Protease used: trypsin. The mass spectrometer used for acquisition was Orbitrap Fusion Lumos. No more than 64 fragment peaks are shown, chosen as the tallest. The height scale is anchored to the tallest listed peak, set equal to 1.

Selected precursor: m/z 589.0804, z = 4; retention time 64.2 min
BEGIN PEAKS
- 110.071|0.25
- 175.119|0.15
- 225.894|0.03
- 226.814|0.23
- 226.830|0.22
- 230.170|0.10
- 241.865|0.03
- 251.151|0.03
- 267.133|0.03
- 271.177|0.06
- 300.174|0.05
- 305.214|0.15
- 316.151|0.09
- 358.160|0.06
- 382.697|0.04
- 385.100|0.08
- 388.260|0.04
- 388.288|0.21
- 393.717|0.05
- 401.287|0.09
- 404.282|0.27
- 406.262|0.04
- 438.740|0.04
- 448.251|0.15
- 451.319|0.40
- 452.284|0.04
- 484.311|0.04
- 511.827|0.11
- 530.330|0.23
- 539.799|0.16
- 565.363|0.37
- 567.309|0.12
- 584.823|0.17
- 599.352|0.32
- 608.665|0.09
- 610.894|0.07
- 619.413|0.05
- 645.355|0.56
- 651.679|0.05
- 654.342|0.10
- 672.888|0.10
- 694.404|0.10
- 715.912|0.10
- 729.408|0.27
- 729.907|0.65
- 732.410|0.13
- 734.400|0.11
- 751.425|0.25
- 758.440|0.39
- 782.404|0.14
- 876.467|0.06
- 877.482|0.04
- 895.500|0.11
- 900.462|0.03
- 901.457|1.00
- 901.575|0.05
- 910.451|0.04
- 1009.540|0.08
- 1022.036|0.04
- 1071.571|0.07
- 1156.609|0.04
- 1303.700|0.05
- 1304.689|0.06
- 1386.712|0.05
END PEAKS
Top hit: [+304.2071]-TEK[+304.2071]TEFNHIDEIIR - 0.99
Chemical formula: C92[13C]14H171N23[15N]4O32
Theoretical neutral mass: 2352.2935 Da
Precursor mass error: -0.4 ppm
Matched intensity: 41%
Measured neutral mass: 2352.292 Da
Order not shown by the fragments: E2-K3, T4-E5
Fragment annotation:
* 110.071 = imm(H)
* 175.119 = y1
* 271.177 = y2-NH3
* 305.214 = tag ion
* 358.160 = internal IDE
* 401.287 = y3
* 406.262 = b1
* 448.251 = y7^2+
* 484.311 = b3^2+
* 530.330 = y4
* 584.823 = prec-NH3^4+
* 599.352 = b5^2+
* 608.665 = b10^3+
* 645.355 = y5
* 651.679 = b11^3+
* 672.888 = b6^2+
* 729.907 = b7^2+
* 758.440 = y6
* 877.482 = y7-H2O
* 895.500 = y7
* 1009.540 = y8
* 1156.609 = y9
* 1386.712 = y11